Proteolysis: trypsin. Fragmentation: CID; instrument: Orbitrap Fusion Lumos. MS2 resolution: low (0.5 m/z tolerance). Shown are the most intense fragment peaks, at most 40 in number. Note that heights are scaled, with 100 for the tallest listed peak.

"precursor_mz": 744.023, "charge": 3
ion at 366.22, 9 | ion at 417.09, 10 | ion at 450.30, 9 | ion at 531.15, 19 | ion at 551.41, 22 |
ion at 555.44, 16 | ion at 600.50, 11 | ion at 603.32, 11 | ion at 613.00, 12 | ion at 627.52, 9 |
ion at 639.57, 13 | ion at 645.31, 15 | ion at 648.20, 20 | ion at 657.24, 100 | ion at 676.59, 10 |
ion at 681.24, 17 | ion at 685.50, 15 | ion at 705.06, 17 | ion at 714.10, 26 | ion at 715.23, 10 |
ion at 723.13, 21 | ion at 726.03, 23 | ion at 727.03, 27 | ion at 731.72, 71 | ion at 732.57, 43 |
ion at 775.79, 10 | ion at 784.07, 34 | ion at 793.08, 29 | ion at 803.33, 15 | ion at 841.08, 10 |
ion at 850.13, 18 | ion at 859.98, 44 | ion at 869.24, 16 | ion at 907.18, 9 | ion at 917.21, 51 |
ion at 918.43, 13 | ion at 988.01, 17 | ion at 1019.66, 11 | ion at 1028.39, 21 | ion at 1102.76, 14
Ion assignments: y3 = 417.09; y4 = 531.15; b5 or b12-H2O^2+ = 613.00; y5 = 645.31; b13-H2O^2+ = 648.20; b13^2+ = 657.24; y14^2+ = 681.24; b15^2+ or y6-H2O = 714.10; y7 = 803.33; b18^2+ = 850.13; y8 = 859.98; b8 = 869.24; b19^2+ = 907.18; y9 = 917.21; b21^2+ = 1028.39
Likeliest peptide: ERVDINAAGTTNAGGASNNNQR
Confidence: 99%
Formula: C86H144N34O36 | Calculated mass: 2229.0482 Da | Matched intensity: 45% | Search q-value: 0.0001 | Neutral mass: 2229.047 Da | Stretches of unproven order: E1-A8, G9-A13, A16-S17, N20-Q21